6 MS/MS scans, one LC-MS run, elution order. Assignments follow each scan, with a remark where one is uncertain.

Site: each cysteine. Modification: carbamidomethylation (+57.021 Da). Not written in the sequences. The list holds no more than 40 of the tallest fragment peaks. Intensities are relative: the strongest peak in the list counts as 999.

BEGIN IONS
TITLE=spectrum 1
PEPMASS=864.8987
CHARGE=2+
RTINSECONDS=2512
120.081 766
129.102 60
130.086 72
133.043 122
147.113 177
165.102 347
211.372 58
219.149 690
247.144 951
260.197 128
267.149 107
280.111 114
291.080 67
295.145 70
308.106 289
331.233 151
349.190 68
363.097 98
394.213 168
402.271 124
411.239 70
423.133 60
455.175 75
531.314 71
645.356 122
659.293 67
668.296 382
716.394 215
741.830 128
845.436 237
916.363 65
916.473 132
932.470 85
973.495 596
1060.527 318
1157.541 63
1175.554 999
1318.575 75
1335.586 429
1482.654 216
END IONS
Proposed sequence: VFFCN(deam)SGAEANEAAIK 0.99
Theoretical neutral mass: 1727.7825 Da; Error: +0.2 ppm; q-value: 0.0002; Organism: Synechocystis sp.
Explained peaks:
120.081	immonium F
129.102	y1-H2O
130.086	y1-NH3
133.043	immonium C(cam)
147.113	y1
219.149	a2
247.144	b2
260.197	y2
267.149	internal FF-CO
280.111	internal FC-CO
295.145	internal FF
308.106	internal FC
331.233	y3
363.097	internal CN(deam)S
394.213	b3
402.271	y4
423.133	internal FCN(deam)
455.175	internal FFC
531.314	y5
645.356	y6
659.293	y13-H2O++
668.296	y13++
716.394	y7
741.830	y14++
845.436	y8
916.473	y9
973.495	y10
1060.527	y11
1157.541	y12-H2O
1175.554	y12
1335.586	y13
1482.654	y14

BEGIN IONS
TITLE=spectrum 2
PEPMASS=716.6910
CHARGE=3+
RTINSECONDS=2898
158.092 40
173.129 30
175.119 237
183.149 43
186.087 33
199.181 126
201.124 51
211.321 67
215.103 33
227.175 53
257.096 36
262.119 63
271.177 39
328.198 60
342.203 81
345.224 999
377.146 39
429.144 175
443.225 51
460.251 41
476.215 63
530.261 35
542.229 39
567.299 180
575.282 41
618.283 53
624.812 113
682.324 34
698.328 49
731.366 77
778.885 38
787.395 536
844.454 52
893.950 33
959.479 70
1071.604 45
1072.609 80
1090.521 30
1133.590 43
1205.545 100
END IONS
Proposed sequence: VDFNVPLDN(deam)GSITDDTRIR 0.90
Theoretical neutral mass: 2147.0495 Da; Error: +0.8 ppm; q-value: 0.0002; Organism: Synechocystis sp.
Explained peaks:
158.092	y1-NH3
175.119	y1
215.103	b2
271.177	y2-NH3
377.146	internal DFN
476.215	b4
567.299	y10++
575.282	b5
624.812	y11++
682.324	y12++
778.885	y14-NH3++
787.395	y14++
893.950	y16++
1133.590	y10

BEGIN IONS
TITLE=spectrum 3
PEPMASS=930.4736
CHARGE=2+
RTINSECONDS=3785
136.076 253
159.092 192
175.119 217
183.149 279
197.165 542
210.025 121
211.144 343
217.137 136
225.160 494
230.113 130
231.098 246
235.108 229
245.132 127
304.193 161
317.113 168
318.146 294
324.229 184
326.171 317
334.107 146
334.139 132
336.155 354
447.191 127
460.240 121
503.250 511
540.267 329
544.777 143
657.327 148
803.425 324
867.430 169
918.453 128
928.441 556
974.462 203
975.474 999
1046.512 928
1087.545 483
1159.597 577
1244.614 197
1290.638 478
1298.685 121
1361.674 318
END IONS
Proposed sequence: (+26)-VVYDITSKPPGTIEWE 0.40
Explained peaks:
136.076	immonium Y
159.092	immonium W
197.165	a2
225.160	b2
334.139	y2
503.250	b4
928.441	y8
1244.614	y11

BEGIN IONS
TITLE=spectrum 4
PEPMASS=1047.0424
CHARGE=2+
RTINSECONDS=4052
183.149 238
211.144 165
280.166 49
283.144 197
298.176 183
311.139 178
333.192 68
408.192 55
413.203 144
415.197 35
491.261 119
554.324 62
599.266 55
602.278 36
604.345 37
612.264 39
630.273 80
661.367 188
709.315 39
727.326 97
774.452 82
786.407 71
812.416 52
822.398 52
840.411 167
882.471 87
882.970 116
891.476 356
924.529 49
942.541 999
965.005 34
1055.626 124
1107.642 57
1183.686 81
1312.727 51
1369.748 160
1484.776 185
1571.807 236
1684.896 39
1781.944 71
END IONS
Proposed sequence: YFPLSN(deam)GEQIPALGLGTWK at M+1 0.90
Theoretical neutral mass: 2091.0677 Da; Organism: Synechocystis sp.
Explained peaks:
183.149	internal PL-CO
211.144	internal PL
280.166	internal PLS-H2O
283.144	a2
298.176	internal PLS
311.139	b2
333.192	y2
408.192	b3
413.203	internal PLSN(deam)
491.261	y4
599.266	internal PLSN(deam)GE
604.345	y5
661.367	y6
774.452	y7
786.407	y15++
882.471	y17-H2O++
882.970	y17-NH3++
891.476	y17++
924.529	y9-H2O
942.541	y9
965.005	y18++
1055.626	y10
1183.686	y11
1312.727	y12
1369.748	y13
1484.776	y14
1571.807	y15
1684.896	y16
1781.944	y17

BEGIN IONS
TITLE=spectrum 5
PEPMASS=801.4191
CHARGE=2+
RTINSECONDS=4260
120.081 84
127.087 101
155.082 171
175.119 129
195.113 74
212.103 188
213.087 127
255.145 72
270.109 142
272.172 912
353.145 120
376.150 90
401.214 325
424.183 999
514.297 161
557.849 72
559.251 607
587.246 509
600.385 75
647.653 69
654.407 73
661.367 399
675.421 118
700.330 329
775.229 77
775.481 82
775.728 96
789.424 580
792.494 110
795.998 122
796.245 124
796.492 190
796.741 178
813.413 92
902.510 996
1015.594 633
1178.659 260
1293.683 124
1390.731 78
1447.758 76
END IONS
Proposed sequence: (+26)-AGGPDYLLQFLEPR 0.90
Theoretical neutral mass: 1600.8249 Da; Error: -0.8 ppm; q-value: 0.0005; Organism: Synechocystis sp.
Explained peaks:
120.081	immonium F
127.087	a2
155.082	b2
175.119	y1
212.103	b3
213.087	internal PD
255.145	y2-NH3
270.109	internal GPD
272.172	y2
376.150	internal PDY
401.214	y3
424.183	b5
514.297	y4
559.251	a6
587.246	b6
661.367	y5
700.330	b7
789.424	y6
813.413	b8
902.510	y7
1015.594	y8
1178.659	y9
1293.683	y10
1390.731	y11
1447.758	y12

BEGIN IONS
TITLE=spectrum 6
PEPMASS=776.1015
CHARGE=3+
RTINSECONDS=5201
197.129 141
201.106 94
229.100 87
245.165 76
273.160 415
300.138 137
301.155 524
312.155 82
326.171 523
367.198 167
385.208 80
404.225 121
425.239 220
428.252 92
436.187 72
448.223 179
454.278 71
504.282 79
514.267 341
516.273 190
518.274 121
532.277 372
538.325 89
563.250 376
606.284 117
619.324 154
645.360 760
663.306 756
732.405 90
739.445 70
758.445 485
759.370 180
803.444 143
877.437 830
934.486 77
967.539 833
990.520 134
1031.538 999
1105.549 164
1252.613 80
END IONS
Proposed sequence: (+26)-LGSTFLLPVEVIPMALTPVM(ox)R 0.90
Theoretical neutral mass: 2325.2840 Da; Error: -0.6 ppm; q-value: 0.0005; Organism: Synechocystis sp.
Explained peaks:
197.129	b2
201.106	internal PM-CO
229.100	internal PM
300.138	internal PMA
326.171	internal PVE
367.198	b4-H2O
385.208	b4
425.239	internal PVEV
454.278	y4-CH4SO
504.282	a5
514.267	b5-H2O
516.273	y9++
518.274	y4
532.277	b5
538.325	internal PVEVI
619.324	y5
645.360	b6
732.405	y6
739.445	y7-CH4SO
758.445	b7
803.444	y7
934.486	y8
967.539	y9-CH4SO
1031.538	y9

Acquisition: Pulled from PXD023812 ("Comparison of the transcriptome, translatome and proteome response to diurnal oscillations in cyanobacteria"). The sample was sourced from Synechocystis sp. PCC 6803 substr. GT-I. Experimental condition: strain: PCC 6803 substrain GT-I; material: cells; medium: BG-11; setting: turbidostat photobioreactor, artificial day-night light regime, 7% CO2. Protease for the digest: trypsin. Run on Q Exactive HF, fragmented with HCD.